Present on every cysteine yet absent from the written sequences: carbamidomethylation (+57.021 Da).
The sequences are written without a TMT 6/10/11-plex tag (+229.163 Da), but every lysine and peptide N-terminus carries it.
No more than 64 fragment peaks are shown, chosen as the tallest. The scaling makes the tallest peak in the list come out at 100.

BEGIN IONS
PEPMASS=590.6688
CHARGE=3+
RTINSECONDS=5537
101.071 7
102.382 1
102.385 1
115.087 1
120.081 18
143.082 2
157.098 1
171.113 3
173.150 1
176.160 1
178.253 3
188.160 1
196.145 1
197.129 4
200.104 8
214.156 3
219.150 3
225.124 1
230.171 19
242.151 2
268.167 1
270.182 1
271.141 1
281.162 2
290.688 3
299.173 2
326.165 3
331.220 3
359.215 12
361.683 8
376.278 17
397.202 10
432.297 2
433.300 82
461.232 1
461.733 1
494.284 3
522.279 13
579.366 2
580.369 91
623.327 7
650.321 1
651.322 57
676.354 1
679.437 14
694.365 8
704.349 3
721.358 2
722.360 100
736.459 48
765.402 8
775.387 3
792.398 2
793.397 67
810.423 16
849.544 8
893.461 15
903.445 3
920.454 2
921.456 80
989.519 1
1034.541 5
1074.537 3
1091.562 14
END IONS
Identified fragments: 376.28: y1 +K | 433.30: y2 +G | 580.37: y3 +F | 290.69: y3++ | 679.44: y4 +V | 736.46: y5 +G | 849.54: y6 +I | 359.22: b1 +E | 522.28: b2 +Y | 651.32: b3 +E | 722.36: b4 +A | 793.40: b5 +A | 921.46: b6 +Q | 1034.54: b7 +I | 1091.56: b8 +G | 704.35: b4-H2O | 775.39: b5-H2O | 903.45: b6-H2O | 1074.54: b8-NH3 | 331.22: a1 | 494.28: a2 | 623.33: a3 | 694.37: a4 | 765.40: a5 | 893.46: a6 | 115.09: int(AA-CO) | 143.08: int(AA) | 157.10: int(GV) | 171.11: int(IG) | 200.10: int(AQ) | 214.16: int(QI-CO) | 242.15: int(QI) | 270.18: int(IGV) | 271.14: int(AAQ) | 299.17: int(QIG) | 101.07: immonium Q | 120.08: immonium F | 230.17: whole tag
Leading candidate: EYEAAQIGVFGK - 99%
Formula: C76[13C]8H130N16[15N]2O23 | Calculated monoisotopic mass: 1768.9765 Da | Precursor mass error: +4.5 ppm | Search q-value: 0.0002 | Measured neutral mass: 1768.985 Da

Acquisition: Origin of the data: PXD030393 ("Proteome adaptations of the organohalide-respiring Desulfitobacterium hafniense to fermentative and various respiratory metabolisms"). Sample organism: Desulfitobacterium hafniense DCB-2. Proteins were digested with trypsin. Precursors were fragmented using HCD; instrument: Orbitrap Fusion Lumos.